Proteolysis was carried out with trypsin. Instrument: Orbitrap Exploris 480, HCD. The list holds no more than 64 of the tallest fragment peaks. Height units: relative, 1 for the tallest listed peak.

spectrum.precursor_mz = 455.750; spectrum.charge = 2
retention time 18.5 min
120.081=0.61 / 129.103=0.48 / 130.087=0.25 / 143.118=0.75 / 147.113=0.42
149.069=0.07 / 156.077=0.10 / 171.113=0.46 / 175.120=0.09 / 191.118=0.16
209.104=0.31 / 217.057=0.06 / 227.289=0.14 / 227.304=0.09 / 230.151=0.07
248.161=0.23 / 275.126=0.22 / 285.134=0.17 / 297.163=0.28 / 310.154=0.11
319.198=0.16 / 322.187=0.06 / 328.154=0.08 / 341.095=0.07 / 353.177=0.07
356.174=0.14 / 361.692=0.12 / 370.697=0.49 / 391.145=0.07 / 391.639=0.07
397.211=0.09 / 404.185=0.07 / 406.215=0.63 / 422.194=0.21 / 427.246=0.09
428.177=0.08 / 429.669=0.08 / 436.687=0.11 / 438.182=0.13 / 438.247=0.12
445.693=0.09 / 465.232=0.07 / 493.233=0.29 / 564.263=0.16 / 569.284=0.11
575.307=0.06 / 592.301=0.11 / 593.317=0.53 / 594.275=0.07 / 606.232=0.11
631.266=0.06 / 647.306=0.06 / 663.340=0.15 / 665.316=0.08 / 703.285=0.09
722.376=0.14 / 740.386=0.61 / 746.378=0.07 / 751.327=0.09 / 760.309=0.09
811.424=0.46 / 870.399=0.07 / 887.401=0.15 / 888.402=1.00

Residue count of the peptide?
It contains 8 residues.

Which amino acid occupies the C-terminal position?
That is lysine (K).

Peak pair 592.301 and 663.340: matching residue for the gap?
They sit 71.039 apart, and that matches alanine (A) (residue mass 71.037).

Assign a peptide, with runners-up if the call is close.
{"VAFHHATK": "99%"}

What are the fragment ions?
120.081 imm. F, 129.103 y1-H2O, 130.087 y1-NH3, 143.118 a2, 147.113 y1, 171.113 b2, 209.104 internal-HA, 230.151 y2-H2O, 248.161 y2, 275.126 internal-HH, 285.134 internal-FH, 297.163 y5++, 310.154 internal-HAT, 319.198 y3, 356.174 internal-AFH, 361.692 y6-H2O++, 370.697 y6++, 397.211 y7-H2O++, 406.215 y7++, 422.194 internal-FHH, 438.247 y4-H2O, 493.233 internal-AFHH, 575.307 y5-H2O, 592.301 b5, 593.317 y5, 663.340 b6, 722.376 y6-H2O, 740.386 y6, 746.378 b7-H2O, 811.424 y7

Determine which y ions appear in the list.
y1, y2, y3, y5, y6 and y7.

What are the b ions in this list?
b2, b5 and b6.